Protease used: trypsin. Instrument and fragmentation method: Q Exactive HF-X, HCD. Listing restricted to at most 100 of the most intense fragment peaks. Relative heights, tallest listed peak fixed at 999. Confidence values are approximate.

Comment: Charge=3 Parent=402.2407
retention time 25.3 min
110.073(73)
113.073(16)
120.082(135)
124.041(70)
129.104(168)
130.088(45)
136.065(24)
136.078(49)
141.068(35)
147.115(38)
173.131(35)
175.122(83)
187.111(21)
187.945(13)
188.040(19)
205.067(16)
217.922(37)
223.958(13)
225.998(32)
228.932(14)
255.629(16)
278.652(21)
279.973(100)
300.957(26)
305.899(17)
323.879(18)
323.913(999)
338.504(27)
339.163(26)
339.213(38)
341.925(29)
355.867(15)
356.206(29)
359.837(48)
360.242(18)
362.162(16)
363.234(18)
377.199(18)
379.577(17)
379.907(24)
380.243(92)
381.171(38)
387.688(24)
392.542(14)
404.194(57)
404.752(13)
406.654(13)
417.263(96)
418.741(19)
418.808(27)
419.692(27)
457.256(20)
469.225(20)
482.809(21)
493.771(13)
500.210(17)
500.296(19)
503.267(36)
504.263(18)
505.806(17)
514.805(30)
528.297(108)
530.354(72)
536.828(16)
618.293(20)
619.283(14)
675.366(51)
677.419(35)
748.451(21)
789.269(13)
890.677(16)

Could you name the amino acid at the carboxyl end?
R, arginine.

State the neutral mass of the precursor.
Subtract 1.00728 from the m/z and multiply the result by 3: 1203.700 Da.

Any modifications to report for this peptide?
No, none to report.

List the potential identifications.
RQATAFINKR, probability 0.99

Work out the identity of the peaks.
120.082 immonium F, 175.122 y1, 339.213 y5++, 356.206 b3, 417.263 y3, 457.256 b4, 528.297 b5, 530.354 y4, 675.366 b6, 677.419 y5, 748.451 y6

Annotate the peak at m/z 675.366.
The ion b6 gives the peak at m/z 675.366; it corresponds to the first 6 residues (RQATAF), charge 1+.

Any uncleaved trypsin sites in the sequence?
After R1 and K9; 2 in total.

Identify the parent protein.
histidine kinase (BTBSAS_10289, A0A1D2KC60, Brochothrix thermosphacta), residues 203 to 212.